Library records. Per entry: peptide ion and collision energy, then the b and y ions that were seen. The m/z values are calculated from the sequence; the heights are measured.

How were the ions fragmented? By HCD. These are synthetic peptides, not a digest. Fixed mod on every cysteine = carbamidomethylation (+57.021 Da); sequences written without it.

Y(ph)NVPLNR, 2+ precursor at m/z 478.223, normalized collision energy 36
175.119, 16 "y1"
250.153, 4 "y4^2"
289.162, 5 "y2"
358.080, 39 "b2"
402.246, 8 "y3"
457.148, 5 "b3"
499.299, 100 "y4"
598.367, 13 "y5"
712.410, 3 "y6"

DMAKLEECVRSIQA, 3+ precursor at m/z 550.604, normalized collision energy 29
218.114, 12 "y2"
247.075, 33 "b2"
318.112, 8 "b3"
409.192, 4 "b7^2"
446.207, 4 "b4"
546.261, 7 "y9^2"
559.291, 9 "b5"
574.331, 12 "y5"
616.792, 10 "b10^2"
660.308, 51 "b11^2"
666.851, 8 "y11^2"
673.399, 10 "y6"
688.333, 10 "b6"
702.369, 35 "y12^2"
716.850, 100 "b12^2"
780.879, 39 "b13^2"
817.376, 9 "b7"
833.430, 4 "y7"

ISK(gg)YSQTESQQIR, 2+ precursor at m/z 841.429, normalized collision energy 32
175.119, 7 "y1"
443.261, 10 "b3"
606.325, 5 "b4"
631.352, 20 "y5"
741.371, 9 "y11^2"
760.395, 21 "y6"
784.887, 10 "y12^2"
861.442, 39 "y7"
989.501, 30 "y8"
1076.533, 100 "y9"
1239.596, 81 "y10"

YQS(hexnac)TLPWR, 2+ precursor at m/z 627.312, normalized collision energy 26
175.119, 4 "y1"
292.129, 100 "b2"
458.251, 58 "y3"
571.335, 15 "y4"
672.383, 25 "y5"
962.494, 25 "y6"

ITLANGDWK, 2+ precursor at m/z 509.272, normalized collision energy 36
147.113, 13 "y1"
215.139, 46 "b2"
328.223, 1 "b3"
333.192, 100 "y2"
448.219, 10 "y3"
505.241, 23 "y4"
619.283, 41 "y5"
690.321, 76 "y6"
803.405, 60 "y7"
904.452, 41 "y8"